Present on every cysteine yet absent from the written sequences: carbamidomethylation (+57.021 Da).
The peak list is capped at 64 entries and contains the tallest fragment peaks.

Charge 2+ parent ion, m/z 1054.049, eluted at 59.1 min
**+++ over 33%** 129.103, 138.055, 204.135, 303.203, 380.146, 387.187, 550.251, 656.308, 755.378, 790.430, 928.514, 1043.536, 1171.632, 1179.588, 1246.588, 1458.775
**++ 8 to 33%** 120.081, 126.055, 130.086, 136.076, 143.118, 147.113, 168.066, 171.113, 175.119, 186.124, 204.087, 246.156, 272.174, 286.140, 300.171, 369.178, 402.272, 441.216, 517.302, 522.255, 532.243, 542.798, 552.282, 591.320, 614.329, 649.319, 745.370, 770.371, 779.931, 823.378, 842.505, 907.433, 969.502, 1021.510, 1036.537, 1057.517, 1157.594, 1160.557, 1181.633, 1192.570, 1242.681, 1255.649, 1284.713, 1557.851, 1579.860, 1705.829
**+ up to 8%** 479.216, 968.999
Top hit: AVSEYVSSIKDPSNLDVVGK (prob. 0.99)
Chemical formula: C92H151N23O33 | Theoretical neutral mass: 2106.0845 Da | Backbone bonds with an ion: 13 of 19 | Precursor neutral mass: 2106.083 Da | Residues whose order the peaks leave open: A1-V2, S3-E4, P12-L15
Identified fragments: 129.103 (y(1)-H2O) | 130.086 (y(1)-NH3) | 136.076 (imm. Y) | 143.118 (a(2)) | 147.113 (y(1)) | 171.113 (b(2)) | 186.124 (y(2)-H2O) | 204.135 (y(2)) | 303.203 (y(3)) | 369.178 (b(4)-H2O) | 380.146 (internal-SEY) | 387.187 (b(4)) | 402.272 (y(4)) | 479.216 (internal-VSEY) | 517.302 (y(5)) | 522.255 (a(5)) | 532.243 (b(5)-H2O) | 550.251 (b(5)) | 649.319 (b(6)) | 823.378 (b(8)) | 928.514 (y(9)) | 968.999 (y(18)++) | 969.502 (y(18)++ isotope) | 1043.536 (y(10)) | 1171.632 (y(11)) | 1179.588 (b(11)) | 1284.713 (y(12)) | 1458.775 (y(14)) | 1557.851 (y(15)) | 1705.829 (b(16))

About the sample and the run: Sample source (organism): Homo sapiens. Recorded for this sample: material: kidney tissue; method: LC-MS/MS, Q Exactive HF. Proteins were subjected to digestion with trypsin. Dissociation method: HCD.